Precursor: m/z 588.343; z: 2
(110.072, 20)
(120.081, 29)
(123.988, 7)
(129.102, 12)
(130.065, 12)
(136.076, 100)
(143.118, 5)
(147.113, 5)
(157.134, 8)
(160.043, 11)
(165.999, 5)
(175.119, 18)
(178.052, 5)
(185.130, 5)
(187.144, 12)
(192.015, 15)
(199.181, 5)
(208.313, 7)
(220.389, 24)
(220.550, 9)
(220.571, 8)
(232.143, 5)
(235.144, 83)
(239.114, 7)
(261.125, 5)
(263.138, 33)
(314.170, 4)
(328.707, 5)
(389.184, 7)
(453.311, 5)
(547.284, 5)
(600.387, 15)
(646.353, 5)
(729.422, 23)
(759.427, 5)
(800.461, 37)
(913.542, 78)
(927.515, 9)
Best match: YVLAEIQALR (prob. 0.99)
Modifications: none
Formula: C54H90N14O15
Monoisotopic mass: 1174.6710 Da
Matched intensity: 62%
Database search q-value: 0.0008
Neutral mass: 1174.671 Da
Ions assigned:
mz,ion
175.119,y1
600.387,y5
729.422,y6
800.461,y7
913.542,y8
263.138,b2
235.144,a2
157.134,int LA-28
185.130,int LA
314.170,int LAE
136.076,imm Y

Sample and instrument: Proteolytic enzyme: trypsin. Instrument for these spectra: Orbitrap Fusion. Fragments with a clear isotope pattern were recalculated as singly charged ions.